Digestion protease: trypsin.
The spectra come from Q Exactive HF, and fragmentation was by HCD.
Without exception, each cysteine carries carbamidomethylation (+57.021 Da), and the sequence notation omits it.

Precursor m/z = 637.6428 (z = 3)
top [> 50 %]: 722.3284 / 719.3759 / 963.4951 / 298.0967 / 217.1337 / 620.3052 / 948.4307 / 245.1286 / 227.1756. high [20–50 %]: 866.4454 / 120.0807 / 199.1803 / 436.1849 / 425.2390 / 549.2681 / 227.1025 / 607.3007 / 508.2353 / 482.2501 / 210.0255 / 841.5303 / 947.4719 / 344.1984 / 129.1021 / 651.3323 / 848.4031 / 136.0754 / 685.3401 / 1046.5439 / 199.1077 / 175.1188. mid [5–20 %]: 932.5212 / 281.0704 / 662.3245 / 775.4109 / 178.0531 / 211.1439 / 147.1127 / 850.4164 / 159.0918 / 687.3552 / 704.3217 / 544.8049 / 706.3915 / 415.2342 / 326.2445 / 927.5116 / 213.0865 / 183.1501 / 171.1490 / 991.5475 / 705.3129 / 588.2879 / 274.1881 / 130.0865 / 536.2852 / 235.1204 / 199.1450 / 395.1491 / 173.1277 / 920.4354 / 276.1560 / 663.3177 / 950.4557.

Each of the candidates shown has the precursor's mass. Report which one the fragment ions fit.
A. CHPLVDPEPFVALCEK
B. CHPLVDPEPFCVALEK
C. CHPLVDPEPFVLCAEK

Answer: A

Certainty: 99%
Marked peaks: 722.33 -> b(6); 719.38 -> y(6); 963.50 -> y(8); 298.10 -> b(2); 217.13 -> int. PF-CO; 620.31 -> y(5); 948.43 -> b(8); 245.13 -> int. PF; 866.45 -> y(7); 120.08 -> imm F; 436.18 -> y(3); 425.24 -> int. PLVD; 549.27 -> y(4); 227.10 -> int. PE; 607.30 -> b(5); 508.24 -> b(4); 482.25 -> y(8)++; 344.20 -> int. PFV; 129.10 -> y(1)-H2O; 651.33 -> int. PLVDPE; 199.11 -> int. PE-CO; 211.14 -> int. PL; 147.11 -> y(1); 704.32 -> b(6)-H2O; 415.23 -> int. PFVA; 213.09 -> int. DP; 183.15 -> int. PL-CO; 130.09 -> y(1)-NH3; 235.12 -> int. HP; 395.15 -> b(3); 276.16 -> y(2)